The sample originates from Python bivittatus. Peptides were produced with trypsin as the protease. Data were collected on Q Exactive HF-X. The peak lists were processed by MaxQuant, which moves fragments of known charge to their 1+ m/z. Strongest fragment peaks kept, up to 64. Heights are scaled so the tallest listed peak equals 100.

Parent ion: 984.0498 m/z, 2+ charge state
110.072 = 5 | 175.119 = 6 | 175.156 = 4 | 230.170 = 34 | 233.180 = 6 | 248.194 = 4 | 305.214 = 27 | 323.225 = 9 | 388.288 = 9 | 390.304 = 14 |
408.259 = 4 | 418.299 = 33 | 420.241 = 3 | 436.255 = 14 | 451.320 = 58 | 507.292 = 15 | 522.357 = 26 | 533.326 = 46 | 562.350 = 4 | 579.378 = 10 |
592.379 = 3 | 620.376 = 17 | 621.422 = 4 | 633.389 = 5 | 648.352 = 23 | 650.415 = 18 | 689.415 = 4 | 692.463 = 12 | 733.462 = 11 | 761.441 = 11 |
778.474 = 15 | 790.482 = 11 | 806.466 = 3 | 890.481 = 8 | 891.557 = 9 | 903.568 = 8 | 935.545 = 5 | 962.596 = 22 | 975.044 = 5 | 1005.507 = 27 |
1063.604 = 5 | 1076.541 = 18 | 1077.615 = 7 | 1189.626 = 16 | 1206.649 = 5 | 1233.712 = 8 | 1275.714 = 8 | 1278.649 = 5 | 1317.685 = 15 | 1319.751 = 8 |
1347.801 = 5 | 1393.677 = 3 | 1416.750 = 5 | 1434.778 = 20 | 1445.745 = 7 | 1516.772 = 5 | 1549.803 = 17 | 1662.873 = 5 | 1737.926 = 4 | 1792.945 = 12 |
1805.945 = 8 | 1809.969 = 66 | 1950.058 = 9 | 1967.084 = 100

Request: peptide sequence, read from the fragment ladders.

Precursor m/z 984.0498, charge 2+, neutral mass 1966.085 Da.

Stepping through the y ions from the C-terminus, beginning from water plus a proton (19.018):
y1 451.320: +432.302 = K(+304.21)
y2 522.357: +71.037 = A
y3 650.415: +128.058 = Q
y4 778.474: +128.059 = Q
y5 891.557: +113.083 = L/I
y6 962.596: +71.039 = A
y7 1077.615: +115.019 = D
y9 1319.751: +242.136 = possibly E + L/I
y10 1434.778: +115.027 = D
y11 1549.803: +115.025 = a gap consistent with D
Intact peptide (MH+) less the final y ion: 417.29 = L/I with the terminal +304.21

b series, reading in from the N-terminus, initial value a proton (1.007):
b1 418.299: +417.292 = L/I with the terminal +304.21
b2 533.326: +115.027 = a gap consistent with D
b3 648.352: +115.026 = D
b4 761.441: +113.089 = L/I
b5 890.481: +129.040 = E
b6 1005.507: +115.026 = D
b7 1076.541: +71.034 = A
b8 1189.626: +113.085 = L/I
b9 1317.685: +128.059 = Q
b10 1445.745: +128.060 = Q
b11 1516.772: +71.027 = A
Delta (MH+ - H2O - last b): 432.31 = K(+304.21)

These steps get as far as (+304.21)-L{115.027}DLEDALQQAK(+304.21), leaving the gaps open. Each L may be isoleucine.

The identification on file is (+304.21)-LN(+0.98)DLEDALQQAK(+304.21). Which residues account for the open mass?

The gap of 115.027 is N(+0.98), calculated 115.027.
The whole peptide comes to 1966.087 Da, against 1966.085 measured.

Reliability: very high, 99%
What each peak is: [(1967.084, "precursor"), (451.320, "y1"), (533.326, "b2"), (418.299, "b1"), (305.214, "tag ion"), (1005.507, "b6"), (522.357, "y2"), (648.352, "b3"), (962.596, "y6"), (1434.778, "y10"), (1076.541, "b7"), (650.415, "y3"), (1549.803, "y11"), (1189.626, "b8"), (778.474, "y4"), (1317.685, "b9"), (390.304, "a1"), (761.441, "b4"), (891.557, "y5"), (1319.751, "y9"), (890.481, "b5"), (1445.745, "b10"), (1077.615, "y7"), (633.389, "y3-NH3"), (1516.772, "b11"), (975.044, "precursor-H2O++")]